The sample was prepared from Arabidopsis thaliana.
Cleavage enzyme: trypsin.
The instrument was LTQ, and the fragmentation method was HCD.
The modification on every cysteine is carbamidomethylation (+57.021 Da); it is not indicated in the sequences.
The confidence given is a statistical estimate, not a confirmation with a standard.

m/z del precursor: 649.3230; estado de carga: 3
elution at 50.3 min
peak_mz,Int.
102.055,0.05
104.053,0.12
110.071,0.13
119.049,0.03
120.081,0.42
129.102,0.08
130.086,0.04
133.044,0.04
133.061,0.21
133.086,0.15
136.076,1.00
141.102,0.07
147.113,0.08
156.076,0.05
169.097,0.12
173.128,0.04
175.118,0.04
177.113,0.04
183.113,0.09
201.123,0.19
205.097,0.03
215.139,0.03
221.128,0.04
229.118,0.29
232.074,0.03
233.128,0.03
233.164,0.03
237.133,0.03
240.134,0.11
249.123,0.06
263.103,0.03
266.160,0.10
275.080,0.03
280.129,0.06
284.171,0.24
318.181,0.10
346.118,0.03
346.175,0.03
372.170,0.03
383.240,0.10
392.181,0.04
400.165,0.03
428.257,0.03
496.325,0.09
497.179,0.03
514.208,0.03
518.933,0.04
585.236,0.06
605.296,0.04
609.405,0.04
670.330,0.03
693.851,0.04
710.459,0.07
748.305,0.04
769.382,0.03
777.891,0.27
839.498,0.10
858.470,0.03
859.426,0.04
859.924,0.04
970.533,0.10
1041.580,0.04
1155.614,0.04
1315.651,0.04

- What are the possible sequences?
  {"LDYPAACNAMETLLVHK": "high"}

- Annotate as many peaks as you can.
  102.055 → imm E
104.053 → imm M
110.071 → imm H
129.102 → y1-18
130.086 → y1-17
133.044 → imm C(cam)
136.076 → imm Y
141.102 → int. PA-28
147.113 → y1
169.097 → int. PA
201.123 → a2
215.139 → int. TL
229.118 → b2
232.074 → int. AC
237.133 → int. VH
240.134 → int. PAA
266.160 → y2-18
275.080 → int. CN
284.171 → y2
346.118 → int. ACN
383.240 → y3
392.181 → b3
400.165 → int. PAAC
496.325 → y4
514.208 → int. PAACN
518.933 → y14(3+)
609.405 → y5
693.851 → y12(2+)
710.459 → y6
769.382 → y14-17(2+)
777.891 → y14(2+)
839.498 → y7
859.426 → y15(2+)
859.924 → y15(2+) 13C
970.533 → y8
1041.580 → y9
1155.614 → y10
1315.651 → y11